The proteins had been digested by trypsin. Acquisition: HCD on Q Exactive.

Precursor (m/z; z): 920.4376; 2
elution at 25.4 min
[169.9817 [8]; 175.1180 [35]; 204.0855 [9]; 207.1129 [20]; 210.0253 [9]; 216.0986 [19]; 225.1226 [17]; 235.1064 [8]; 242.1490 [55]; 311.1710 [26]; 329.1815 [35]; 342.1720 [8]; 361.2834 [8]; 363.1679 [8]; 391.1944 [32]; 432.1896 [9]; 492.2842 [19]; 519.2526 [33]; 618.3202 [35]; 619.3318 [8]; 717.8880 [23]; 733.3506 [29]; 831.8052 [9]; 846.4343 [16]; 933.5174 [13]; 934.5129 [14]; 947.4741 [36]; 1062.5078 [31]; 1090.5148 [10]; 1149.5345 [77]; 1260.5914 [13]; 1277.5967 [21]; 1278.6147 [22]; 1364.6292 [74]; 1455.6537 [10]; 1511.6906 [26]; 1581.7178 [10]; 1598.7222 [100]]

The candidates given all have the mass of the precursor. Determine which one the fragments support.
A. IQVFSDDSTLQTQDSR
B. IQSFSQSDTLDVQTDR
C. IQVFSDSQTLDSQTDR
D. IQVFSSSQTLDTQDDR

IQSFSQSDTLDVQTDR (B). Matches among the b and y ions: 3 for A, 15 for B, 5 for C and 3 for D.

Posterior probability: 0.99
Interpreted peaks: y1+ +R = 175.1180, y3+ +TD = 391.1944, y4+ +Q = 519.2526, y5+ +V = 618.3202, y6+ +D = 733.3506, y7+ +L = 846.4343, y8+ +T = 947.4741, y9+ +D = 1062.5078, y10+ +S = 1149.5345, y11+ +Q = 1277.5967, y12+ +S = 1364.6292, y13+ +F = 1511.6906, y14+ +S = 1598.7222, b2+ +IQ = 242.1490, b3+ +S = 329.1815, y11-NH3+ = 1260.5914, y14-NH3+ = 1581.7178, b2-NH3+ = 225.1226, b3-H2O+ = 311.1710, b10-NH3+ = 1090.5148, int. SF-CO = 207.1129, int. QS = 216.0986, int. SF = 235.1064, int. QSF = 363.1679